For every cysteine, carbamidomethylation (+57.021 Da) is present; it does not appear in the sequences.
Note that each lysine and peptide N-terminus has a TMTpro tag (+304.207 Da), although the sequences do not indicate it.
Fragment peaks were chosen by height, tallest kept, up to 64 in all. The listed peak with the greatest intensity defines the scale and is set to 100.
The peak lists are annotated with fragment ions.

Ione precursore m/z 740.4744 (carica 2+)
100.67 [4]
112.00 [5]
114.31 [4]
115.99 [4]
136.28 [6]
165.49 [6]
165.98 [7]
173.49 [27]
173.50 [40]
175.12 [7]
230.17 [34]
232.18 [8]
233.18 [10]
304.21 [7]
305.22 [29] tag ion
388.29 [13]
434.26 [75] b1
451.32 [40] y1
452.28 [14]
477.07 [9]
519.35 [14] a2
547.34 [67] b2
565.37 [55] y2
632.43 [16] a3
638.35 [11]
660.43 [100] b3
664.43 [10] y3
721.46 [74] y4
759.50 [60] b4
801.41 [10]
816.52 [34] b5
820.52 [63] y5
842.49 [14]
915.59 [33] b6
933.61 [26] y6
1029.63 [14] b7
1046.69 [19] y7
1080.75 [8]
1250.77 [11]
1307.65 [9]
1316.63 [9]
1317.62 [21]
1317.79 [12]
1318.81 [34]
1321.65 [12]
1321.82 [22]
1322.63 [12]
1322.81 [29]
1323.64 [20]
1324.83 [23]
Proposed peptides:
* Q(deam)LIVGVNK - more likely than not
* Q(deam)ILVGVNK - less likely
Precursor neutral mass: 1478.934 Da

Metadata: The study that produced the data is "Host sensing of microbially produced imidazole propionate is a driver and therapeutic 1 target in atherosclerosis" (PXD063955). The sample is from Mus musculus. Protease for the digest: trypsin. Instrument: Orbitrap Fusion (fragmentation by HCD).